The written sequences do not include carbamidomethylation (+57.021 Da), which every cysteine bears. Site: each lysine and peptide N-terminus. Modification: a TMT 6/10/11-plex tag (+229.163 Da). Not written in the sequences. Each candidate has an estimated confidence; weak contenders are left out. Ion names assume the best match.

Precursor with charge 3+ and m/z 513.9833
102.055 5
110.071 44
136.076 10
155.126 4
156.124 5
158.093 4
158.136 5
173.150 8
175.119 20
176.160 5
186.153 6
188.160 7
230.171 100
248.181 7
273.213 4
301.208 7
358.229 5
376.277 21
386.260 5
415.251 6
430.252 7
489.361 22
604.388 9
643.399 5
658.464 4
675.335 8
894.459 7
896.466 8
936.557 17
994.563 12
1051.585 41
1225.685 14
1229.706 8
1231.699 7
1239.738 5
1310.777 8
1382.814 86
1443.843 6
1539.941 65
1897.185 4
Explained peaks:
mz,ion
376.277,y1 +K
489.361,y2 +I
604.388,y3 +D
1239.738,y6 +KYD
301.208,b1 +A
658.464,b2 +K
936.557,b4 +YD
1051.585,b5 +D
273.213,a1
1539.941,precursor
136.076,immonium Y
230.171,intact tag
Top candidate: AKYDDIK, probability 0.98
Mods: only the fixed ones
Molecular formula: C62[13C]12H121N12[15N]3O19
Calculated monoisotopic mass: 1538.9277 Da
Precursor error: +0.3 ppm
Matched intensity: 49%
Bonds covered: 5 of 6
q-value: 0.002
Source protein: Glyceraldehyde-3-phosphate dehydrogenase (GAPDH, P04406)
Protein's organism: Homo sapiens
Termini: one end was not made by the enzyme

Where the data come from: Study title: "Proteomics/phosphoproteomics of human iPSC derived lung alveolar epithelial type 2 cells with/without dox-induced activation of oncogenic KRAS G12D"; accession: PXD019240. Sample organism: Homo sapiens. Sample details: strain: iPSC line with NKX2-1 GFP and SFTPC tdTomato reporters; material: iPSC-derived alveolar epithelial type 2 cells; genotype: doxycycline-inducible KRAS G12D in AAVS1; extract: whole proteome; tmt mix: doxycycline vs vehicle. Enzyme: trypsin. Instrument for these spectra: Q Exactive HF-X. Fragments with a clear isotope pattern were recalculated as singly charged ions.